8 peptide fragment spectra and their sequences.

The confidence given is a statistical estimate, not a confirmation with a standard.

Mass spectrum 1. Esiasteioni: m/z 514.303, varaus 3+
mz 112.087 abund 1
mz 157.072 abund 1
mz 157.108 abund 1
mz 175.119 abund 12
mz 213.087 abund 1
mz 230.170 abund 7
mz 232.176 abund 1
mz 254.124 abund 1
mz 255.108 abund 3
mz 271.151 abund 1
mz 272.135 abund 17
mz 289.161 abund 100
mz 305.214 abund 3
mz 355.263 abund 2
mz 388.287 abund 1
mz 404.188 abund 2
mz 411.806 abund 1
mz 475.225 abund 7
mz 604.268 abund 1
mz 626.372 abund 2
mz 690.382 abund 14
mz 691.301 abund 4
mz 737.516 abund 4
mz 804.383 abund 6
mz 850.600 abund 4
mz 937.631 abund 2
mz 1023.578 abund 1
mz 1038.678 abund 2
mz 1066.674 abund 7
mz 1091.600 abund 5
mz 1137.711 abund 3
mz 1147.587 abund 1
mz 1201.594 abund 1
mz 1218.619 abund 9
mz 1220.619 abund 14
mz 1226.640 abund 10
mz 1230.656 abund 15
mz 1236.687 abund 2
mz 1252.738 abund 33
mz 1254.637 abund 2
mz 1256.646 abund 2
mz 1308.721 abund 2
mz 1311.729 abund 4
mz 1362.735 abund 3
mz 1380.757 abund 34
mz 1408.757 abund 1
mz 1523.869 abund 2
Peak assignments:
175.12	y1
289.16	y2
404.19	y3
475.23	y4
604.27	y5
691.30	y6
804.38	y7
737.52	b1
850.60	b2
937.63	b3
1066.67	b4
1137.71	b5
1252.74	b6
157.11	y1-H2O
271.15	y2-H2O
272.14	y2-NH3
1038.68	a4
112.09	imm R-NH3
305.21	intact tag
Peptide call: (tmtpro)-K(tmtpro)LSEADNR (prob. 99%)
Modifications: a TMTpro tag on the N-terminus and a TMTpro tag on K1 | Matched intensity: 59% | Stretches of unproven order: none

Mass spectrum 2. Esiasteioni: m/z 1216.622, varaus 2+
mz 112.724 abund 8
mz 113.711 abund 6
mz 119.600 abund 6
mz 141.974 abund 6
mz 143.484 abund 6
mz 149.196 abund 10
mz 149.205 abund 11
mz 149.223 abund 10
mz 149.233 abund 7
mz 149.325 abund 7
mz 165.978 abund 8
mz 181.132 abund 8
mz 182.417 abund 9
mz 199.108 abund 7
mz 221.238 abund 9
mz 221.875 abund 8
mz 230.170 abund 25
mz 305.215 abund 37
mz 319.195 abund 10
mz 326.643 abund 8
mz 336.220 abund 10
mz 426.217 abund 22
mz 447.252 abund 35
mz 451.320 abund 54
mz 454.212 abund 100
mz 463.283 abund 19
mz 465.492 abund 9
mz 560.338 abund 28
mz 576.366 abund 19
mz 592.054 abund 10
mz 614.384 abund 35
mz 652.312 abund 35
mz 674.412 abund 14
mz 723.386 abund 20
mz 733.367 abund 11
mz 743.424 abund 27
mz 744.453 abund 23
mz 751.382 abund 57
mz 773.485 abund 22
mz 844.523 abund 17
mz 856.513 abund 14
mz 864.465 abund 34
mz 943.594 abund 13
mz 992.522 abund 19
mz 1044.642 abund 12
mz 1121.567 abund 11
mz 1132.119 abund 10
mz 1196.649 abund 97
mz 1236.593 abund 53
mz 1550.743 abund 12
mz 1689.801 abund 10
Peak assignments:
451.32	y1
614.38	y2
743.42	y3
856.51	y4
1196.65	y7
454.21	b1
652.31	b3
751.38	b4
864.47	b5
992.52	b6
1121.57	b7
1236.59	b8
733.37	b4-H2O
426.22	a1
723.39	a4
199.11	internal PT
305.22	intact tag
Peptide call: [+304.2071]-C[+45.9877]PTVLQEDPNELEYK[+304.2071] (prob. 90%)

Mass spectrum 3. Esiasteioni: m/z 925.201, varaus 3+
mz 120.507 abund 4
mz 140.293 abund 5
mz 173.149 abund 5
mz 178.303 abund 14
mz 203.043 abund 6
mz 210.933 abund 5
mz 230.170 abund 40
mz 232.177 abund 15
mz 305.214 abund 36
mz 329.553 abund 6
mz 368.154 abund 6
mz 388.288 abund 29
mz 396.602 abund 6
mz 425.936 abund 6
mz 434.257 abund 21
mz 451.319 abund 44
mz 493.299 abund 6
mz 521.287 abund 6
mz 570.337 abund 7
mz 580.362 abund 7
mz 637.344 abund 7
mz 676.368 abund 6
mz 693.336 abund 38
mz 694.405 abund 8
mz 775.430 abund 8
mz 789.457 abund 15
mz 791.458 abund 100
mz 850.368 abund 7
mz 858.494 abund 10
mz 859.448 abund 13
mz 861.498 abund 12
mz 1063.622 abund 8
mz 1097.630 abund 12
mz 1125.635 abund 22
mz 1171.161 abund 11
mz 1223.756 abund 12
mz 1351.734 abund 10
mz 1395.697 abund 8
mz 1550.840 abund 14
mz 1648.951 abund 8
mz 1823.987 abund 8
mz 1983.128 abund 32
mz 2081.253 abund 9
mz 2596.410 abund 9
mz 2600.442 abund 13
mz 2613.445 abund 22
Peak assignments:
451.32	y1
580.36	y2
694.41	y3
791.46	y4
1223.76	y5
1648.95	y9
2081.25	y10
434.26	b1
521.29	b2
693.34	b4
1125.64	b5
1351.73	b7
676.37	b7²⁺
1550.84	b9
1983.13	b10
493.30	a2
858.49	internal PEAQK(tmtpro)
305.21	intact tag
Peptide call: (tmtpro)-ESGDK(tmtpro)PEAQK(tmtpro)PNEK(tmtpro) (prob. 99%)
Modifications: a TMTpro tag on the N-terminus, a TMTpro tag on K5, a TMTpro tag on K10 and a TMTpro tag on K14 | Matched intensity: 56% | Stretches of unproven order: G3-D4, P6-E7, A8-Q9

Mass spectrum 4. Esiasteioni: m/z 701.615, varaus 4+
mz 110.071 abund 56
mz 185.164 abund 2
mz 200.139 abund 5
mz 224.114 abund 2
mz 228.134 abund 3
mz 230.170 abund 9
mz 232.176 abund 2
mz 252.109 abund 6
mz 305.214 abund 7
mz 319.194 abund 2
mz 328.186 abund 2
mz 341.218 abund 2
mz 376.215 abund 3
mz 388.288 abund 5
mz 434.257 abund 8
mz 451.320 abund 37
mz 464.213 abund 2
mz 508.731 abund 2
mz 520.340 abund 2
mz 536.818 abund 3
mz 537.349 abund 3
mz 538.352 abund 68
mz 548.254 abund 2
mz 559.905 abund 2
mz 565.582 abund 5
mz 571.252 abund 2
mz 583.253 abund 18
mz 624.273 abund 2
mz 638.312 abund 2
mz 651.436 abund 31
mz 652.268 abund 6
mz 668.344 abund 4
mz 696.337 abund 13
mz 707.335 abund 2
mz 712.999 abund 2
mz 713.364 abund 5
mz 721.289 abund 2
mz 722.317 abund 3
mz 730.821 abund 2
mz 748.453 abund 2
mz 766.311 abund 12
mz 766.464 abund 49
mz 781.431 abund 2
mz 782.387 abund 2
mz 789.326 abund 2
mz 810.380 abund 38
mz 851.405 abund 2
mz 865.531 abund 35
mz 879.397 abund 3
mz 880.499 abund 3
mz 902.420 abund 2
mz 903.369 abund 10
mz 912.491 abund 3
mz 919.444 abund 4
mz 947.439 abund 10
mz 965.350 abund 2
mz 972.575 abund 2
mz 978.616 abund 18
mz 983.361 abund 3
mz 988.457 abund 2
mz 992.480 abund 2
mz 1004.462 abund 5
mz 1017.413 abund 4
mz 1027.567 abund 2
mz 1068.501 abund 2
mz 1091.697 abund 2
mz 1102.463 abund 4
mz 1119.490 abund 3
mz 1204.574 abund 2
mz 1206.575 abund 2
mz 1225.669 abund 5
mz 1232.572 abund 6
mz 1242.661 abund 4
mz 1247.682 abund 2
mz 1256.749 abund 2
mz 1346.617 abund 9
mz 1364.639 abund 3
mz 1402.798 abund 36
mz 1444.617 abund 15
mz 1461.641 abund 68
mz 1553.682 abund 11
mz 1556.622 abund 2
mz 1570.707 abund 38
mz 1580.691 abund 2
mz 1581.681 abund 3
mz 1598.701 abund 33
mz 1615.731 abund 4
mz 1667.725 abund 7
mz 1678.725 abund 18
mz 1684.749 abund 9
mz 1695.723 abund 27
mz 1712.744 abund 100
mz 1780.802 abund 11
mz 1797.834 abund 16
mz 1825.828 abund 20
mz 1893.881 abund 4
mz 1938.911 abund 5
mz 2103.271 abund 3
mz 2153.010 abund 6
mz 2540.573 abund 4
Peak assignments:
451.32	y1
538.35	y2
651.44	y3
766.46	y4
865.53	y5
978.62	y6
1091.70	y7
434.26	b1
583.25	b2
696.34	b3
810.38	b4
947.44	b5
1004.46	b6
1119.49	b7
1232.57	b8
1346.62	b9
1461.64	b10
1598.70	b11
1712.74	b12
1825.83	b13
1938.91	b14
2153.01	b16
520.34	y2-H2O
748.45	y4-H2O
537.35	y7-H2O²⁺
1102.46	b7-NH3
1444.62	b10-NH3
722.32	b10-H2O²⁺
1580.69	b11-H2O
1581.68	b11-NH3
1695.72	b12-NH3
1068.50	b16-NH3²⁺
668.34	a3
782.39	a4
919.44	a5
1204.57	a8
1570.71	a11
1684.75	a12
1797.83	a13
200.14	internal IN-CO
224.11	internal NH-CO
228.13	internal IN
252.11	internal NH
328.19	internal LVD
341.22	internal NIL
110.07	imm H
305.21	intact tag
Peptide call: [+304.2071]-EC[+45.9877]INHGDLNDHNILVDLSK[+304.2071] (prob. 90%)

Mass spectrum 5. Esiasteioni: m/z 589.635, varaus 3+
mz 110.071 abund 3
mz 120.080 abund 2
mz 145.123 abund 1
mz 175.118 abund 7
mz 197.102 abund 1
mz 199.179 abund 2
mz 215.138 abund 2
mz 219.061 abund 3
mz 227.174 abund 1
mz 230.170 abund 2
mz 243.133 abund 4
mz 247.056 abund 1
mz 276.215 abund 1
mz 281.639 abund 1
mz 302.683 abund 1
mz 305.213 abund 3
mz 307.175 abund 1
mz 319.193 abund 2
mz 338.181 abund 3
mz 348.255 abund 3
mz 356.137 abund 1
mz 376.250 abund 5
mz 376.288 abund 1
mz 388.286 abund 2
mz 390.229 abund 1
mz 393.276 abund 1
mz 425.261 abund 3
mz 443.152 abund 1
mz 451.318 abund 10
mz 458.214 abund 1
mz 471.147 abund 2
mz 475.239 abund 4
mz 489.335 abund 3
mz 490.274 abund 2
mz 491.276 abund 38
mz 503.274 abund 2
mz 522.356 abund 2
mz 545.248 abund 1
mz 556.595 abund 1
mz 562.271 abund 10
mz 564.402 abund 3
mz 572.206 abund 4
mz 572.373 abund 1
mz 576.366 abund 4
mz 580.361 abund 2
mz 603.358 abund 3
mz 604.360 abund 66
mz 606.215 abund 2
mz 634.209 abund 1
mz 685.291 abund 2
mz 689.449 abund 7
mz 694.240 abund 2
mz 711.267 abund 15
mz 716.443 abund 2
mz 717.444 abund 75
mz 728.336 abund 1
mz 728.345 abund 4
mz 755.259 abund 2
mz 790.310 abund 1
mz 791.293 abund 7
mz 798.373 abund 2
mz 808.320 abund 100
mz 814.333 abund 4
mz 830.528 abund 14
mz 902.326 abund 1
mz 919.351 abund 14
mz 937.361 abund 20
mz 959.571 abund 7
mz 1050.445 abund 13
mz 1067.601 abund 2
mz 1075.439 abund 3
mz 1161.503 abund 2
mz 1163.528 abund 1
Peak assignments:
175.12	y1
338.18	y2
475.24	y3
562.27	y4
281.64	y4²⁺
711.27	y5
356.14	y5²⁺
808.32	y6
937.36	y7
1050.45	y8
1163.53	y9
376.25	b1
491.28	b2
604.36	b3
717.44	b4
830.53	b5
959.57	b6
458.21	y3-NH3
545.25	y4-NH3
694.24	y5-NH3
790.31	y6-H2O
791.29	y6-NH3
919.35	y7-H2O
348.26	a1
576.37	a3
689.45	a4
199.18	internal LL-CO
215.14	internal LE-CO
219.06	internal PC[+45.9877]-CO
227.17	internal LL
243.13	internal LE
247.06	internal PC[+45.9877]
471.15	internal PC[+45.9877]SH
634.21	internal PC[+45.9877]SHY
110.07	imm H
305.21	intact tag
Peptide call: [+304.2071]-ADLLLEPC[+45.9877]SHYR (prob. 90%)

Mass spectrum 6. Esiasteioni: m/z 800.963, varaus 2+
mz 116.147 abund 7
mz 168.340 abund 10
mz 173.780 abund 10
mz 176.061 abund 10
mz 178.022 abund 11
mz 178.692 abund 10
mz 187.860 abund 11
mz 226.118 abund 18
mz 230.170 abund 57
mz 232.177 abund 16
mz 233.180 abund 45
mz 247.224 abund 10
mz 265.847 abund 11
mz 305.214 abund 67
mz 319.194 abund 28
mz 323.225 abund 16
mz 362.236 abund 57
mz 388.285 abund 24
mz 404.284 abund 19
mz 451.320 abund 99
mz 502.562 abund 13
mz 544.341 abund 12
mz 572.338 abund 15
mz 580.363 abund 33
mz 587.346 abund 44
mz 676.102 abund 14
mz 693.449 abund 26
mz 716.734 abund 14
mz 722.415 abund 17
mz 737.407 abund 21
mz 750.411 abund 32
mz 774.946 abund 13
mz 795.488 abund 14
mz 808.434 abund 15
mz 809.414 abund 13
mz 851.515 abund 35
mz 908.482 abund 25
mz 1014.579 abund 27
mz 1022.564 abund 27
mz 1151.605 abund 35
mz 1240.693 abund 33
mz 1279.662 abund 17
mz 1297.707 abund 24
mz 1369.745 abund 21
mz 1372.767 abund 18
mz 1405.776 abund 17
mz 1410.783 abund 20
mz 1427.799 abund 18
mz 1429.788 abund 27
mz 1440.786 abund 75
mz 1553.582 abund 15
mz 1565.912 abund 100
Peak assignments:
451.32	y1
580.36	y2
693.45	y3
851.52	y5
1014.58	y6
362.24	b1
587.35	b3
750.41	b4
908.48	b6
722.42	a4
305.21	intact tag
Peptide call: (tmtpro)-GPQYGTLEK(tmtpro) (prob. 99%)
Modifications: a TMTpro tag on the N-terminus and a TMTpro tag on K9 | Matched intensity: 34% | Stretches of unproven order: P2-Q3, G5-T6

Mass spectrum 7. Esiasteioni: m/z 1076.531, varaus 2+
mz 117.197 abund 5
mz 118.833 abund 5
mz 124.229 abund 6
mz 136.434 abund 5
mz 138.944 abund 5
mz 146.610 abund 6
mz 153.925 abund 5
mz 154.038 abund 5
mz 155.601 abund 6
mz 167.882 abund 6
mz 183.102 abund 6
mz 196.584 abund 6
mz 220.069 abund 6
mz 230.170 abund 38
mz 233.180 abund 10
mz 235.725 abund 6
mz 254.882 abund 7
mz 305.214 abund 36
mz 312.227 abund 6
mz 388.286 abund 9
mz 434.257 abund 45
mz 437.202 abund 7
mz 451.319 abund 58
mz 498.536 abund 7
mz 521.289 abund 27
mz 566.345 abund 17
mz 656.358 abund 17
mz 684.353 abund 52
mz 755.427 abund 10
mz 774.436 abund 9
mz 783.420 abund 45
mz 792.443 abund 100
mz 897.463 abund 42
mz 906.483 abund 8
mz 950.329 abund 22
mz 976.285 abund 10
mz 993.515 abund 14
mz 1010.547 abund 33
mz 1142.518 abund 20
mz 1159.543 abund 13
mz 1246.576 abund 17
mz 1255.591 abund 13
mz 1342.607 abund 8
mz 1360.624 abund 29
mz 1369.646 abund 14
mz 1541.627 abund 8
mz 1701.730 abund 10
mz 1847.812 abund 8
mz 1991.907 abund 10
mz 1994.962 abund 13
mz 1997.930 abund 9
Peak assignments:
451.32	y1
566.35	y2
792.44	y4
906.48	y5
993.52	y6
1142.52	y7
1255.59	y8
1369.65	y9
434.26	b1
521.29	b2
684.35	b3
783.42	b4
897.46	b5
1010.55	b6
1159.54	b7
1246.58	b8
1360.62	b9
1701.73	b12
774.44	y4-H2O
1342.61	b9-H2O
656.36	a3
755.43	a4
305.21	intact tag
Peptide call: [+304.2071]-ESYVNLC[+45.9877]SNPEDK[+304.2071] (prob. 90%)

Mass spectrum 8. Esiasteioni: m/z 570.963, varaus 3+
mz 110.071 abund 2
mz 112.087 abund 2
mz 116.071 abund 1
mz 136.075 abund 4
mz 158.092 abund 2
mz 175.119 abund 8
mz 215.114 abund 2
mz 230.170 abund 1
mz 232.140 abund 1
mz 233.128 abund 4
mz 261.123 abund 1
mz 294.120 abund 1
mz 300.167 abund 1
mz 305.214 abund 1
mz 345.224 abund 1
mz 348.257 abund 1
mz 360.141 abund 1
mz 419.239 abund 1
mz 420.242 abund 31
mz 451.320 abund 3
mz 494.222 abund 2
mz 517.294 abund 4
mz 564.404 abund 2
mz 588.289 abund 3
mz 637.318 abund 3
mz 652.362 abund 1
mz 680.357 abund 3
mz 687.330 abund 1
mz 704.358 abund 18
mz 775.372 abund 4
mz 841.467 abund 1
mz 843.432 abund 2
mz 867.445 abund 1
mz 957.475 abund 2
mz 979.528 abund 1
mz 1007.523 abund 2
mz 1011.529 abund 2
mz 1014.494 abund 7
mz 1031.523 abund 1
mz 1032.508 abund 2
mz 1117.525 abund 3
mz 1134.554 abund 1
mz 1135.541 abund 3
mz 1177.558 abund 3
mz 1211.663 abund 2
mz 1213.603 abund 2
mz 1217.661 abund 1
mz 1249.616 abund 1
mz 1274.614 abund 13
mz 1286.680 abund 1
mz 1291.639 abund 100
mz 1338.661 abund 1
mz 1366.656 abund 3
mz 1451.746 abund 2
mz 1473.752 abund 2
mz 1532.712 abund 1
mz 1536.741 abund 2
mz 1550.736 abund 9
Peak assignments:
175.12	y1
232.14	y2
345.22	y3
494.22	y4
704.36	y6
1031.52	y9
1291.64	y11
420.24	b1
517.29	b2
680.36	b3
1007.52	b6
1217.66	b8
1366.66	b9
158.09	y1-NH3
215.11	y2-NH3
687.33	y6-NH3
843.43	y7-NH3
957.48	y8-NH3
1014.49	y9-NH3
1177.56	y10-NH3
1274.61	y11-NH3
652.36	a3
979.53	a6
1338.66	a9
233.13	internal PY-CO
261.12	internal PY
360.14	internal PLC[+45.9877]
588.29	internal PYGNR
112.09	imm R-NH3
136.08	imm Y
305.21	intact tag
Peptide call: [+304.2071]-DPYGNRPLC[+45.9877]IGR (prob. 90%)

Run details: Species of origin: Mus musculus. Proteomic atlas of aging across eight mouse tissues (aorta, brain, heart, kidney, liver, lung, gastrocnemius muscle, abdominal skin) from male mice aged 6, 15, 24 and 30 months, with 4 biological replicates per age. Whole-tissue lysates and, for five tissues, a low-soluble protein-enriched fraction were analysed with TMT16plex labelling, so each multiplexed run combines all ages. Protease for the digest: trypsin. What were the spectra measured on? Orbitrap Fusion Lumos.